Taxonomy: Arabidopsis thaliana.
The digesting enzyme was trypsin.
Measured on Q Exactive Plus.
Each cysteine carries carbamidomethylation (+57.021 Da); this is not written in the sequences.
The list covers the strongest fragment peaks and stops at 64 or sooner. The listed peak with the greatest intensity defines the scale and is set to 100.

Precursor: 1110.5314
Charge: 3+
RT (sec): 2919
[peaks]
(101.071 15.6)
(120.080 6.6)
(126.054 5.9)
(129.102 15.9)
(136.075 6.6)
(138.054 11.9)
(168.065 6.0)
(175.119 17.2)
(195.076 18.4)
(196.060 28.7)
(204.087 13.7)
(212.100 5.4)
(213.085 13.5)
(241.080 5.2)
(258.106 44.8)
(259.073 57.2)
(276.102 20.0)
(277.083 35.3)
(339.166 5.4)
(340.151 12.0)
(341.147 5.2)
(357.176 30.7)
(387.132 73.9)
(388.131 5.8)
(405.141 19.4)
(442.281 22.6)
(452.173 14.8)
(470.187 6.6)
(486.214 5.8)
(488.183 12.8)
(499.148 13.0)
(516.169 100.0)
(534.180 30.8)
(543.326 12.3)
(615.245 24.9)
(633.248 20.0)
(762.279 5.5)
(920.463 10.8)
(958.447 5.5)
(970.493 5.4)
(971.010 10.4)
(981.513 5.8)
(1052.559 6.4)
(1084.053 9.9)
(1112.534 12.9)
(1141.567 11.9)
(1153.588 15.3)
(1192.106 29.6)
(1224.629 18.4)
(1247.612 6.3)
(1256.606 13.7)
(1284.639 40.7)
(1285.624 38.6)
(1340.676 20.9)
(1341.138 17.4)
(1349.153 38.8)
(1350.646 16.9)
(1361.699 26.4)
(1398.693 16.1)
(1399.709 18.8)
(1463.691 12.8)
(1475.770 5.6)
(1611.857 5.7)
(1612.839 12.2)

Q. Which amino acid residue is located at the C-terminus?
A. It is arginine (R).

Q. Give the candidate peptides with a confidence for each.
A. EM(+15.99)QEVEGQTDEVVLDHLHATAFQYTPLGR
How sure: 99%

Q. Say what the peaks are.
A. y1 +R (175.119) | y4 +PLG (442.281) | y5 +T (543.326) | y8 +FQY (981.513) | y9 +A (1052.559) | y10 +T (1153.588) | y11 +A (1224.629) | y12 +H (1361.699) | y14 +HL (1611.857) | y16^2+ +LD (920.463) | y19^2+ +EVV (1084.053) | y20^2+ +D (1141.567) | y21^2+ +T (1192.106) | y23^2+ +GQ (1284.639) | y24^2+ +E (1349.153) | y25^2+ +V (1398.693) | b2 +EM(+15.99) (277.083) | b3 +Q (405.141) | b4 +E (534.180) | b5 +V (633.248) | b6 +E (762.279) | y22-NH3^2+ (1247.612) | y24-NH3^2+ (1340.676) | b2-CH4SO (213.085) | b2-H2O (259.073) | b3-H2O (387.132) | b4-CH4SO (470.187) | b4-H2O (516.169) | b5-H2O (615.245) | int(QE) (258.106) | int(QEV-H2O) (339.166) | int(QEV) (357.176) | int(QEVE) (486.214) | Q immonium (101.071) | F immonium (120.080) | Y immonium (136.075)

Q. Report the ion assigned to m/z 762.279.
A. The ion observed at m/z 762.279 is b6. It represents the first 6 residues (EMQEVE), charge 1+.

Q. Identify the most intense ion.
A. The peak at m/z 516.169 is b4-H2O: the first 4 residues (EMQE), charge 1+ after loss of water.